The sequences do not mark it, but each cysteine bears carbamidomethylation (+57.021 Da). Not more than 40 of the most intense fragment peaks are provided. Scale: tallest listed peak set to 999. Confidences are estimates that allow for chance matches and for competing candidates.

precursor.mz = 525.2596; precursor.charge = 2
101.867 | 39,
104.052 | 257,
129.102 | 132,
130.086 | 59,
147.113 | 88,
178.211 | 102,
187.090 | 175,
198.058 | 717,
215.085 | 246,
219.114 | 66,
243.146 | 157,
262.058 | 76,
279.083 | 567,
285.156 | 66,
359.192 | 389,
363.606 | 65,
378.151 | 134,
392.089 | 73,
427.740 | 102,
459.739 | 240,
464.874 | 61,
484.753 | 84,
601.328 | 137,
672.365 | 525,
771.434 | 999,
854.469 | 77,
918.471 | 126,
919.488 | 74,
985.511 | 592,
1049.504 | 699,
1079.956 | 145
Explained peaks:
| m/z | ion |
|---|---|
| 147.113 | y1+ +K |
| 359.192 | y3+ +PD |
| 601.328 | y5+ +NK |
| 672.365 | y6+ +A |
| 771.434 | y7+ +V |
| 918.471 | y8+ +M[Oxidation] |
| 459.739 | y8++ |
| 279.083 | b2+ +MM[Oxidation] |
| 378.151 | b3+ +V |
| 129.102 | y1-H2O+ |
| 130.086 | y1-NH3+ |
| 854.469 | y8-CH4SO+ |
| 427.740 | y8-CH4SO++ |
| 215.085 | b2-CH4SO+ |
| 1049.504 | precursor+ |
| 243.146 | internal NK |
| 285.156 | internal VAN |
| 104.052 | immonium M |
Candidate: MM[Oxidation]VANKPDK (0.99)
PTMs: oxidation on M2
Chemical formula: C43H76N12O14S2
Theoretical neutral mass: 1048.5045 Da
Error: +0.1 ppm
Explained intensity: 69%
Neutral mass: 1048.505 Da
Order taken from the database: N5-K6, P7-D8

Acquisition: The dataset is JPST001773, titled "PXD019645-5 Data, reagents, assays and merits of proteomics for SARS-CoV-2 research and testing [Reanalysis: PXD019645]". Digested with trypsin. The measurements were made on Orbitrap Fusion Lumos.